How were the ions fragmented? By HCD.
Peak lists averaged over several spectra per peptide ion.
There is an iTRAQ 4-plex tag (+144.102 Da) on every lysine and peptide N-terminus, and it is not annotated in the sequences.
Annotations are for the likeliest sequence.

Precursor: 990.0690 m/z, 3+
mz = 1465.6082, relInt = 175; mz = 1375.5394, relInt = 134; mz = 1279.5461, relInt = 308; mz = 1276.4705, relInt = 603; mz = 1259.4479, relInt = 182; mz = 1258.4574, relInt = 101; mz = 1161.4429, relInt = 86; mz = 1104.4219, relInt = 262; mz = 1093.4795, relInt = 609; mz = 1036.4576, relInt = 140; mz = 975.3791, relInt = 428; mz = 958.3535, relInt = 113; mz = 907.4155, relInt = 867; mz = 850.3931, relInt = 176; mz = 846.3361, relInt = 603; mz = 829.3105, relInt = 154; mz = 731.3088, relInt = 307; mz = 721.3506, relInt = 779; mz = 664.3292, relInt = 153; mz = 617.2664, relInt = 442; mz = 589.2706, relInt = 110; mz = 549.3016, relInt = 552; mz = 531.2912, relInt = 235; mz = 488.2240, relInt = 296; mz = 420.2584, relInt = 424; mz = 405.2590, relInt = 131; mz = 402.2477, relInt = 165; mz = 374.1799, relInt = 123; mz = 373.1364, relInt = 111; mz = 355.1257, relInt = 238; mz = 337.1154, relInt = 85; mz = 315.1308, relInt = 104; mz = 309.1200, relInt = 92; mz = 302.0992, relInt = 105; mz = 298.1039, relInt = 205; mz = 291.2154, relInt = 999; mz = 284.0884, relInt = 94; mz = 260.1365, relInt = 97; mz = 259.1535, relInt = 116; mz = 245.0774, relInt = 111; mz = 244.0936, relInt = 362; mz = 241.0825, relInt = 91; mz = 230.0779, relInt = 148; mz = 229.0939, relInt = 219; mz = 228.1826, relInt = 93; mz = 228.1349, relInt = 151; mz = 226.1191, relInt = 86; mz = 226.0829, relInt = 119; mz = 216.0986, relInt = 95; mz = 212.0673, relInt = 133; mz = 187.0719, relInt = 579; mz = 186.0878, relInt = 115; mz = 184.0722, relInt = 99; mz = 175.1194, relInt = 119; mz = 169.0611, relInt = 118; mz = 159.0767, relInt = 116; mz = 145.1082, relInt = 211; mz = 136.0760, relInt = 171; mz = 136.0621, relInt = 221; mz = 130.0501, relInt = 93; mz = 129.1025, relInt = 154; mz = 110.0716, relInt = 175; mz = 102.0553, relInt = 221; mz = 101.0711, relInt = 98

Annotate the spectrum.
101.0711 Imm-Q, 102.0553 Imm-E, 145.1082 cleaved tag, 159.0767 internal-EG-CO, 169.0611 internal-EG-H2O, 186.0878 internal-QG, 187.0719 internal-EG, 216.0986 internal-NE-CO, 226.0829 internal-NE-H2O, 228.1349 internal-VQ, 229.0939 internal-NN, 230.0779 internal-ND, 244.0936 internal-NE, 245.0774 internal-DE, 260.1365 b1, 284.0884 internal-EGD-H2O, 291.2154 y1, 302.0992 internal-EGD, 315.1308 internal-QGE, 373.1364 internal-GEGE, 374.1799 b2, 402.2477 y2-H2O, 420.2584 y2, 488.2240 b3, 531.2912 y3-H2O, 549.3016 y3, 589.2706 a4, 617.2664 b4, 664.3292 y4, 721.3506 y5, 731.3088 b5, 829.3105 b6-NH3, 846.3361 b6, 850.3931 y6, 907.4155 y7, 958.3535 b7-NH3, 975.3791 b7, 1036.4576 y8, 1093.4795 y9, 1104.4219 b8, 1161.4429 b9, 1258.4574 b10-H2O, 1259.4479 b10-NH3, 1276.4705 b10, 1279.5461 y11, 1375.5394 b11, 1465.6082 y13

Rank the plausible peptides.
DNNENDEEGDVQGEGEGEGEGDEEK [99%]